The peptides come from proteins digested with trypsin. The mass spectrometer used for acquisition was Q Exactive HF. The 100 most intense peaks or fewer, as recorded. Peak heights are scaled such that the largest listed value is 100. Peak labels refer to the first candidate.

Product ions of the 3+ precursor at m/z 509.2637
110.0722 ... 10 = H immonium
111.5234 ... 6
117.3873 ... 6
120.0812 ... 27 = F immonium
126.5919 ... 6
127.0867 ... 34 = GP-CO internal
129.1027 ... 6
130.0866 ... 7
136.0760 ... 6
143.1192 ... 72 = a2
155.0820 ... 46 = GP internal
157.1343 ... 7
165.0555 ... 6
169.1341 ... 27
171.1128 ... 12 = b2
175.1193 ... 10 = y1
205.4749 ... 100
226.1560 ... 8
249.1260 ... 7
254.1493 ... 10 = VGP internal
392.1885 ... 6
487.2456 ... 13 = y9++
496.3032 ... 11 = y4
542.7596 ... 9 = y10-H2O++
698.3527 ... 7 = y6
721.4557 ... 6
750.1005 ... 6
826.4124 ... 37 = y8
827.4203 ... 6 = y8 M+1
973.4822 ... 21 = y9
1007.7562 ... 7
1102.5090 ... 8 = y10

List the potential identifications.
AVGPVEFGASDHLAR
Confidence: near certain, 99%

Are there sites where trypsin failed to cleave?
None present.

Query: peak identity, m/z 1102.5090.
The ion y10 gives the peak at m/z 1102.5090; it corresponds to the last 10 residues (EFGASDHLAR), charge 1+.

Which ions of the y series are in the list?
y1, y4, y6, y8, y9 and y10.

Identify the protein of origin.
Bifunctional thiamine biosynthesis protein ThiDN (PF1333, Q8U193), residues 330 to 344.